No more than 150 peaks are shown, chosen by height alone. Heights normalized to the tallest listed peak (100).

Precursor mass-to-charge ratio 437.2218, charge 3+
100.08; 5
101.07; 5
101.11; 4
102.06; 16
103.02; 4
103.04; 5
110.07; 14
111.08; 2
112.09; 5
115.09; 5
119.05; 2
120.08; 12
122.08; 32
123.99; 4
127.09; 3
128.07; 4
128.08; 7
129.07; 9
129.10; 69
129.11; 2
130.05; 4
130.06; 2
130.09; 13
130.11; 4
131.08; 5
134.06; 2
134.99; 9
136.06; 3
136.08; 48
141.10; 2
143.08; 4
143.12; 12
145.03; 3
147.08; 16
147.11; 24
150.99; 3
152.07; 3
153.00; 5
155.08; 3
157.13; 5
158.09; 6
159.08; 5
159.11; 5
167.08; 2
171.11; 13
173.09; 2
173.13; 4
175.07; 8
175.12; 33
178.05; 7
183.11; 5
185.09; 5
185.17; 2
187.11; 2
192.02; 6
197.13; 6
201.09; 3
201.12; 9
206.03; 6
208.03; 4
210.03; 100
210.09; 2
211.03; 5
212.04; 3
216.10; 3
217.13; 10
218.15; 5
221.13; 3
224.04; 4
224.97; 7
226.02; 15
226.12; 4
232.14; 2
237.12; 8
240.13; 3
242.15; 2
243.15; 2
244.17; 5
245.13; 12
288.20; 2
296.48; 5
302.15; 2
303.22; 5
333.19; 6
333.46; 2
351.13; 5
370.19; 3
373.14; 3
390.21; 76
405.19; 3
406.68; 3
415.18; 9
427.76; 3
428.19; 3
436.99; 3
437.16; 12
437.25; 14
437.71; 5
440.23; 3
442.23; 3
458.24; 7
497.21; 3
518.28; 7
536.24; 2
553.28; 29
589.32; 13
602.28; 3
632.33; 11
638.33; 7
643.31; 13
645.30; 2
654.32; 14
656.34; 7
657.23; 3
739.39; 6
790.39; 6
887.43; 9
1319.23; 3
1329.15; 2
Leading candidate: KQNSPTTYGASR
Conf.: 99%
Next best: none close
PTMs: none | Formula: C54H88N18O20 | Calculated monoisotopic mass: 1308.6422 Da | Explained intensity: 29% | Bonds covered: 6 of 11 | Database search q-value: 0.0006 | Protein's organism: Saccharomyces cerevisiae | Order not shown by the fragments: K1-S4, P5-T6, A10-S11
Interpreted peaks: Imm-Q = 101.07, a1+ = 101.11, Imm-R-NH3 = 112.09, b2-H2O++ = 120.08, Imm-R = 129.11, Imm-Y = 136.08, y1-NH3+ = 158.09, y1+ = 175.12, int. GAS = 216.10, b2-NH3+ = 240.13, y2-NH3+ = 245.13, y3+ = 333.19, b7-H2O++ = 370.19, y4+ = 390.21, b4-H2O+ = 440.23, b4+ = 458.24, y5-NH3+ = 536.24, y5+ = 553.28, b6-H2O+ = 638.33, y6+ = 654.32, b6+ = 656.34, b7-H2O+ = 739.39

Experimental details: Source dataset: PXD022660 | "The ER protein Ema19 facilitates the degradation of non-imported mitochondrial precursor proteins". Species in the dataset: Chlamydomonas reinhardtii and Saccharomyces cerevisiae. Conditions of this sample: material: cell lysate; medium: full medium with 2% glucose; extract: GFP-Trap co-immunoprecipitation, on-bead tryptic digest. The peptides result from digestion with trypsin. Data acquired on Q Exactive HF. These are deconvoluted peaks, so an ion of higher charge, the precursor included, can appear at its 1+ m/z.